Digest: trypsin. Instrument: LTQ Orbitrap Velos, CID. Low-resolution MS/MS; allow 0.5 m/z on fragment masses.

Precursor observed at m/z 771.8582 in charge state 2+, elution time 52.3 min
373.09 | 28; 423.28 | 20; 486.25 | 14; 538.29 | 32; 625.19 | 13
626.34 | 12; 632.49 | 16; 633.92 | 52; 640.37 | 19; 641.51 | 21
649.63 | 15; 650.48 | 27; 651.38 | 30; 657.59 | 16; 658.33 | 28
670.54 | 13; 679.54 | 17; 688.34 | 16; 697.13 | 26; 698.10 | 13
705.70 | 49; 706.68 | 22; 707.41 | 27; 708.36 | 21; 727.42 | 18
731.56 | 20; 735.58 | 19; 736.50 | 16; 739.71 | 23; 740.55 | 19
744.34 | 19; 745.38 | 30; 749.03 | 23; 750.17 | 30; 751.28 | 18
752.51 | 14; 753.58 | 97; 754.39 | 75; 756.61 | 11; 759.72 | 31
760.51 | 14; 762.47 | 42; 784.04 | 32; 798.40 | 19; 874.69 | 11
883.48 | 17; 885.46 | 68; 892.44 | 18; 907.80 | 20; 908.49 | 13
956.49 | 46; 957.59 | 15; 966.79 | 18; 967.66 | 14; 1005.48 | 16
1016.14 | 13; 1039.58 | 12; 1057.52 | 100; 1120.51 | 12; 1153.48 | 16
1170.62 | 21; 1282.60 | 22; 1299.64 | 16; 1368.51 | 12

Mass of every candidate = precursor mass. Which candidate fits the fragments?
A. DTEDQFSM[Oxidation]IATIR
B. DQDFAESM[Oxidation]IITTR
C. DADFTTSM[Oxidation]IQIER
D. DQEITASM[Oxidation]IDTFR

D
Matching the b and y ions to the spectrum gives 2 for A, 6 for B, 5 for C and 18 for D.

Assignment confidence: almost certain, 99%
Peak annotations:
| m/z | ion |
|---|---|
| 423.28 | y3 |
| 538.29 | y4 |
| 651.38 | y5 |
| 798.40 | y6 |
| 885.46 | y7 |
| 956.49 | y8 |
| 1057.52 | y9 |
| 1170.62 | y10 |
| 1299.64 | y11 |
| 650.48 | y11++ |
| 373.09 | b3 |
| 486.25 | b4 |
| 658.33 | b6 |
| 745.38 | b7 |
| 892.44 | b8 |
| 1005.48 | b9 |
| 1120.51 | b10 |
| 1368.51 | b12 |
| 1282.60 | y11-NH3 |
| 640.37 | b6-H2O |
| 727.42 | b7-H2O |
| 762.47 | parent-H2O++ |
| 957.59 | y8 iso1 |